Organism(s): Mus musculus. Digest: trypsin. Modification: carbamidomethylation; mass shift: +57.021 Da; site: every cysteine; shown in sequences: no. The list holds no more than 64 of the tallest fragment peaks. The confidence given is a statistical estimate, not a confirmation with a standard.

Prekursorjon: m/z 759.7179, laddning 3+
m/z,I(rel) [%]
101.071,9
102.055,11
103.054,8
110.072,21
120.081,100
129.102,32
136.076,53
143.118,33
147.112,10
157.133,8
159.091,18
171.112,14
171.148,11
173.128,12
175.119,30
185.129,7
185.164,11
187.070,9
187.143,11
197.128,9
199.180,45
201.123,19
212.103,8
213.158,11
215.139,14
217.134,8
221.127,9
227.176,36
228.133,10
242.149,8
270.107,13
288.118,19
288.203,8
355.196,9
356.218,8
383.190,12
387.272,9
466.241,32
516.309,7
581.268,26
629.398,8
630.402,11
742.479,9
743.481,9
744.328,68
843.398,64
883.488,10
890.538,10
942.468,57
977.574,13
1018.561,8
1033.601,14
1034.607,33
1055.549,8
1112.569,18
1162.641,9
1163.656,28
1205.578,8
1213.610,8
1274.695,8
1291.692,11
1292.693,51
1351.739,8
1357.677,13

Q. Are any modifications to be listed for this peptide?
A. The answer is no.

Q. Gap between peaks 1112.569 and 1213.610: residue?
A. The match is threonine (T): gap 101.041, residue mass 101.048.

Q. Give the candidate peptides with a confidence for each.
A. ADTIATFSIGSTGIVVYDYQR (near certain)

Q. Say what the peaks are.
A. imm(Q) = 101.07, imm(F) = 120.08, imm(Y) = 136.08, internal IG-CO = 143.12, internal IA-CO = 157.13, internal IG = 171.11, internal SI-CO = 173.13, y1 = 175.12, internal IA = 185.13, internal IV-CO = 185.16, b2 = 187.07, internal TI-CO = 187.14, internal TI-H2O = 197.13, internal SI = 201.12, internal IV = 213.16, internal TI = 215.14, b3-H2O = 270.11, b3 = 288.12, b4-H2O = 383.19, y3 = 466.24, y4 = 581.27, y5 = 744.33, y6 = 843.40, y7 = 942.47, y8 = 1055.55, y9 = 1112.57, y10 = 1213.61, y12 = 1357.68

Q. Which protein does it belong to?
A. Surfactant protein C (Sftpc, P21841), residues 88 to 108.

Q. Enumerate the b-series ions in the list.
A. b2 and b3.